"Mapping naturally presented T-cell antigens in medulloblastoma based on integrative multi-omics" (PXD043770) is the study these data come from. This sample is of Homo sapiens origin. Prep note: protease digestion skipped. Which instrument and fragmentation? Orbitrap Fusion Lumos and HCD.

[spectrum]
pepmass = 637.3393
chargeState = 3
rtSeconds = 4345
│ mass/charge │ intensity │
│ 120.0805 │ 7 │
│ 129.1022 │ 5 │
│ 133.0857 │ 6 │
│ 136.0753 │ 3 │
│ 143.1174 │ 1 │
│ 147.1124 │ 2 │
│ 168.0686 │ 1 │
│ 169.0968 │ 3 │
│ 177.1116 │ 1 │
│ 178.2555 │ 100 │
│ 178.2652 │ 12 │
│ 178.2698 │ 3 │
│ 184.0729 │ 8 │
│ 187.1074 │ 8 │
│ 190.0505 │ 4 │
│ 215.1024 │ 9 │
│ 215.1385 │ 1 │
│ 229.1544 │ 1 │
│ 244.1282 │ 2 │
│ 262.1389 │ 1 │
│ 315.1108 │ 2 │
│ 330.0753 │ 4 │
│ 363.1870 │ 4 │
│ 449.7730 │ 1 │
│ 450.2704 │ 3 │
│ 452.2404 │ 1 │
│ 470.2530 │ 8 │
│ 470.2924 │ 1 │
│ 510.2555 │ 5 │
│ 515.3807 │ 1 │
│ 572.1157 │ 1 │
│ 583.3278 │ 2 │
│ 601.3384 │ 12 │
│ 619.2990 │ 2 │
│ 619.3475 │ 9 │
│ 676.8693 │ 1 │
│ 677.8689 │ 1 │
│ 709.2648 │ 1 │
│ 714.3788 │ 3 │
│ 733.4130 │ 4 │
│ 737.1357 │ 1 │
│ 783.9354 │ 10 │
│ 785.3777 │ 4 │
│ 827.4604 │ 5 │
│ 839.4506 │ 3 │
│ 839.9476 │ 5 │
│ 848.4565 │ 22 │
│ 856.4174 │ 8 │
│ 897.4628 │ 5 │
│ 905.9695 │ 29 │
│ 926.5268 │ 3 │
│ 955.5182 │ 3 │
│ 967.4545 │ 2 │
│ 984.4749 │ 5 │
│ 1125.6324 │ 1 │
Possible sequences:
#1 VDETLRLVQAFQFTDK (secure, 99%)
PTMs: none; Calculated mass: 1908.9945 Da; Matched intensity: 44%; Protein: Peroxiredoxin-1 (PRDX1, Q06830); Position in protein: 153-168; Precursor neutral mass: 1908.996 Da; Order not fixed by the main ion series: F11-Q12
Fragment matches: y1 = 147.1124, y2 = 262.1389, y3 = 363.1870, y4 = 510.2555, y6 = 785.3777, y7 = 856.4174, y8 = 984.4749, y11^2+ = 676.8693, y12^2+ = 733.4130, y13^2+ = 783.9354, y14^2+ = 848.4565, y15^2+ = 905.9695, b2 = 215.1024, b6 = 714.3788, b7 = 827.4604, b8 = 926.5268, b10 = 1125.6324, y1-H2O = 129.1022, y2-H2O = 244.1282, y8-NH3 = 967.4545, y14-H2O^2+ = 839.4506, y14-NH3^2+ = 839.9476, y15-NH3^2+ = 897.4628, a2 = 187.1074, internal TL = 215.1385, imm F = 120.0805